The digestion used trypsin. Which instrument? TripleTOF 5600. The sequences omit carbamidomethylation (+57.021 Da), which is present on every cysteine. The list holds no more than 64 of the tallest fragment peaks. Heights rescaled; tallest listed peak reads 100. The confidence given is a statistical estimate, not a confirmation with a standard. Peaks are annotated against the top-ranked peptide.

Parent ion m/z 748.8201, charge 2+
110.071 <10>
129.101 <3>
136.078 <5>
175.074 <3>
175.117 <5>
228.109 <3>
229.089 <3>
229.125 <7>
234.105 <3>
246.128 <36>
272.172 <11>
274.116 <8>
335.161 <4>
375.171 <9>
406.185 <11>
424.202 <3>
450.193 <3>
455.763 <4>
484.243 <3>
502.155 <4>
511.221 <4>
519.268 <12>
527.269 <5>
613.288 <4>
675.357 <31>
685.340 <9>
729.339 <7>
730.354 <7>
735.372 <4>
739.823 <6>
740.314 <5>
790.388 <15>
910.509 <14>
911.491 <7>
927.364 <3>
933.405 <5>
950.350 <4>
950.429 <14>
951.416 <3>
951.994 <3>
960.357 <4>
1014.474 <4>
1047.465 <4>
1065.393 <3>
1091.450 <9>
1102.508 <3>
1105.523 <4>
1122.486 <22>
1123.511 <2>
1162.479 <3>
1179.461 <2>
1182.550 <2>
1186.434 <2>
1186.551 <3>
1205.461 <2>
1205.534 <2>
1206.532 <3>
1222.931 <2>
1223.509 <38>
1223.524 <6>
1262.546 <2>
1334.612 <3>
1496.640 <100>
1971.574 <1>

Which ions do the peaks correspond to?
- y1, 175.117
- a2, 246.128
- b3, 375.171
- y3, 406.185
- y4, 519.268
- y6, 675.357
- precursor-H2O++, 739.823
- precursor-NH3++, 740.314
- y7, 790.388
- y8-NH3, 933.405
- y8, 950.429
- b9-H2O, 960.357
- b10, 1091.450
- y10, 1122.486
- b11, 1162.479
- y11, 1223.509

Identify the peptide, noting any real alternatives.
* CITGDCN(deam)GVLACR: 99%

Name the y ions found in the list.
y1, y3, y4, y6, y7, y8, y10 and y11.

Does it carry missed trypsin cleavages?
The peptide contains none.

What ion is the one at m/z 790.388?
At m/z 790.388 the ion is y7, which denotes the last 7 residues (NGVLACR), charge 1+.